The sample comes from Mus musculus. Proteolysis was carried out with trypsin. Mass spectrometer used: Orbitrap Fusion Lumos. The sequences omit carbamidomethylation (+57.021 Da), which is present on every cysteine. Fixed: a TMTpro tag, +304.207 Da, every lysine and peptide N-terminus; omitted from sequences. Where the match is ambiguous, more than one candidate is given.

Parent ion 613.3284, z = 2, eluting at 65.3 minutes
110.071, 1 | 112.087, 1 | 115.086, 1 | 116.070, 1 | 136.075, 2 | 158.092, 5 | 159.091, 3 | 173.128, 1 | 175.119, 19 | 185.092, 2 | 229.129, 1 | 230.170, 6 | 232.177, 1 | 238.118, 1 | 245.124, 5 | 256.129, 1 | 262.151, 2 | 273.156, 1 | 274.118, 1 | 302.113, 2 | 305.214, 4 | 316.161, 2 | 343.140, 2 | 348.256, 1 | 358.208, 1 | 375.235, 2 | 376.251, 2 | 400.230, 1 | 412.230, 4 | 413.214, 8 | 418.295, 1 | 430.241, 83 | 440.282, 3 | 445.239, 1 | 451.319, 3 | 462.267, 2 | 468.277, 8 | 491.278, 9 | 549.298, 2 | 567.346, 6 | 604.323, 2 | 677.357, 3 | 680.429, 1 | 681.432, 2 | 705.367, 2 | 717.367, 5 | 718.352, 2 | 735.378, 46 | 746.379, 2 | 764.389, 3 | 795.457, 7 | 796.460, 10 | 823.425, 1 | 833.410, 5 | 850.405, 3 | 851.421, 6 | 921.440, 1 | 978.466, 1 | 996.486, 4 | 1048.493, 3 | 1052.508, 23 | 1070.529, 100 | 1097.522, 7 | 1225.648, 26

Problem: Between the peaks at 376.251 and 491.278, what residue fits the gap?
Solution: The observed gap, 115.027, agrees with the residue mass of aspartate (D), 115.027.

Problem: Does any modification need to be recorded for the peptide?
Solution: Negative.

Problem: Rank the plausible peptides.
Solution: ADWSSLSR [firm]

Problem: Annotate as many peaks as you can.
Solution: y1 (175.119), y2 (262.151), y3 (375.235), y4 (462.267), y5 (549.298), y6 (735.378), y7 (850.405), b1 (376.251), b2 (491.278), b3 (677.357), b4 (764.389), b5 (851.421), y1-NH3 (158.092), y2-NH3 (245.124), y3-NH3 (358.208), y4-NH3 (445.239), y6-H2O (717.367), y6-NH3 (718.352), b4-H2O (746.379), b5-H2O (833.410), a1 (348.256), a5 (823.425), precursor-H2O++ (604.323), precursor (1225.648), Imm-R-NH3 (112.087), Imm-W (159.091), tag ion (305.214)

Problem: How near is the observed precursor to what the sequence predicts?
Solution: The calculated m/z equals 613.3284; accordingly, the error equals -0.1 ppm.

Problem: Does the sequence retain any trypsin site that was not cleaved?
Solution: Missed sites: 0.

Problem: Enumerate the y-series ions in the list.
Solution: y1, y2, y3, y4, y5, y6 and y7.

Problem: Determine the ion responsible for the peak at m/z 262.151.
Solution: Peak m/z 262.151 -> y2: the last 2 residues (SR), charge 1+.